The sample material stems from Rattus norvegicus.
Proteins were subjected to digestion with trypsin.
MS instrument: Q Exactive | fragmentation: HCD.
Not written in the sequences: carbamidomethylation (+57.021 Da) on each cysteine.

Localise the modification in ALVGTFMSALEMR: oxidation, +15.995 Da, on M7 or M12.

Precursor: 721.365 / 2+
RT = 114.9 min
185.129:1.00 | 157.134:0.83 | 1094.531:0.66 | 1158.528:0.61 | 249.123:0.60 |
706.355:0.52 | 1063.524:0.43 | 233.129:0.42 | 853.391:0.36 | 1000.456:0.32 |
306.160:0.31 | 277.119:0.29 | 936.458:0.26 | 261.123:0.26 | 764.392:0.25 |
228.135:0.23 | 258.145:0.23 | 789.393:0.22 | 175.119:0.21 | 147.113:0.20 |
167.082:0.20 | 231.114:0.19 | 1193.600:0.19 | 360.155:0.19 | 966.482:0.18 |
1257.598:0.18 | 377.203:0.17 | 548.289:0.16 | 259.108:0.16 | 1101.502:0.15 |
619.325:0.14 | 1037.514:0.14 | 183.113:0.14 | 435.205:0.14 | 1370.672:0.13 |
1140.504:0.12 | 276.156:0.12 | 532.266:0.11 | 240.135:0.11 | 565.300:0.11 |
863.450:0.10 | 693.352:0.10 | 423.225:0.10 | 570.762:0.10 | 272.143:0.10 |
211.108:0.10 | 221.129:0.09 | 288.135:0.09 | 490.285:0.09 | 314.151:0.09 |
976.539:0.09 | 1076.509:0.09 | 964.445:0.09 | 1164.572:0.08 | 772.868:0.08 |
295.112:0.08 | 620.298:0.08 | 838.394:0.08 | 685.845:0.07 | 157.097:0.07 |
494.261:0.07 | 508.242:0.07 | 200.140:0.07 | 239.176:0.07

site: M7 | peptide: ALVGTFM(ox)SALEMR. Ion evidence (y2 at 306.160, y4 at 548.289 and y6 at 706.355) fits M7, not M12.

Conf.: 0.99
Matched peaks: b2 (185.129), a2 (157.134), y10-CH4SO (1094.531), y10 (1158.528), internal TF (249.123), y6 (706.355), y7 (853.391), y8 (1000.456), y2 (306.160), y8-CH4SO (936.458), internal VGT (258.145), y7-CH4SO (789.393), y1 (175.119), internal TF-H2O (231.114), y11-CH4SO (1193.600), y11 (1257.598), y4 (548.289), y9 (1101.502), y5 (619.325), y9-CH4SO (1037.514), y3 (435.205), y12 (1370.672), internal VGT-H2O (240.135), y10-H2O(2+) (570.762), internal TF-CO (221.129), internal FM(ox) (295.112), y11-H2O(2+) (620.298), y12(2+) (685.845), internal VG (157.097)